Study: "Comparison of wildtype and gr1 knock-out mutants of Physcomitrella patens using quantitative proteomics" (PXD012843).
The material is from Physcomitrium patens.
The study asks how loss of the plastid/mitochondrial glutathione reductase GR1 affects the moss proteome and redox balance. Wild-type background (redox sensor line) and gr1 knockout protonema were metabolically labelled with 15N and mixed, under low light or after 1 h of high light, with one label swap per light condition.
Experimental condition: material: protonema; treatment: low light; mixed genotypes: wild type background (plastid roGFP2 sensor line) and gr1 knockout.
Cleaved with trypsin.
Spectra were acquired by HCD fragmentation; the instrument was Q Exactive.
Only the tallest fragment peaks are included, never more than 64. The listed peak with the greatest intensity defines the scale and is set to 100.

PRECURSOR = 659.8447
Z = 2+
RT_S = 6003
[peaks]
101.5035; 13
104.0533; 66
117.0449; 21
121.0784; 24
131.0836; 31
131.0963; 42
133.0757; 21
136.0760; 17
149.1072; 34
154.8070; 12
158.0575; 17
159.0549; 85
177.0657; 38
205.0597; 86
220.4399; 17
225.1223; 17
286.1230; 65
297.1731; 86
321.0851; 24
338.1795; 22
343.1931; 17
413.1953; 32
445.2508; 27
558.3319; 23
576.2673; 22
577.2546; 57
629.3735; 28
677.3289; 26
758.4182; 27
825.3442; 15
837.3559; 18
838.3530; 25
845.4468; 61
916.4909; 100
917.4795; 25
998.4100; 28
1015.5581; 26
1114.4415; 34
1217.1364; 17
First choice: ATMVASEAIGNVR
Posterior probability: 99%
Other candidates: none close
PTMs: none
Elemental formula: C54H95N17O19S
Precursor error: +2.9 ppm
Protein: Uncharacterized protein (LOC112283755, A9TKP2)
Organism: Physcomitrium patens
Precursor neutral mass: 1317.675 Da
Order not shown by the fragments: A1-M3, G10-R13
Peak labels: 104.05: imm(M) | 286.12: b_3-H2O | 445.25: y_4 | 558.33: y_5 | 629.37: y_6 | 758.42: y_7 | 845.45: y_8 | 916.49: y_9 | 1015.56: y_10